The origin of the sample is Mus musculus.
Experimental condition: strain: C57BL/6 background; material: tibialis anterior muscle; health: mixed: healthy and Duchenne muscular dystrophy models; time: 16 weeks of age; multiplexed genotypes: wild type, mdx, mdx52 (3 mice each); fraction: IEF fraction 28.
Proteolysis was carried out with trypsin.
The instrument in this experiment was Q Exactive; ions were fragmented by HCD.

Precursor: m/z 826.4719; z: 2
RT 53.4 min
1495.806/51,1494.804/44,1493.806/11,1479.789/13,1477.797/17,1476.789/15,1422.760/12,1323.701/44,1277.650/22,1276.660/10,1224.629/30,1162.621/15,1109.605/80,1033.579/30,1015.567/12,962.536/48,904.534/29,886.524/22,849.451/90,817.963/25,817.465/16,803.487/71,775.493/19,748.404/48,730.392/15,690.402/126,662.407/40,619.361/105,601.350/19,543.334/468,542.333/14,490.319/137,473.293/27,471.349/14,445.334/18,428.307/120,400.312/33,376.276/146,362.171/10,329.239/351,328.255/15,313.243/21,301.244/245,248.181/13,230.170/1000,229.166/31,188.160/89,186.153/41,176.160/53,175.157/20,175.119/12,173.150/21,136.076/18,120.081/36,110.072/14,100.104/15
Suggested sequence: (tmt)-VVDFLTEENK(tmt) (very strong, 99%)
Taxon: Mus musculus
Observed mass: 1650.929 Da
Stretches of unproven order: none
Marked peaks: 230.170 [intact tag], 543.334 [b3], 329.239 [b1], 301.244 [a1], 376.276 [y1], 490.319 [y2], 690.402 [b4], 428.307 [b2], 619.361 [y3], 849.451 [y5], 1109.605 [y7], 803.487 [b5], 748.404 [y4], 962.536 [y6], 1323.701 [y9], 662.407 [a4], 120.081 [imm F], 400.312 [a2], 1033.579 [b7], 1224.629 [y8], 904.534 [b6], 473.293 [y2-NH3], 817.963 [parent-NH3^2+], 886.524 [b6-H2O], 775.493 [a5], 601.350 [y3-H2O], 817.465 [parent-H2O^2+], 1162.621 [b8], 730.392 [y4-H2O], 1015.567 [b7-H2O], 1276.660 [b9], 362.171 [internal-VDF]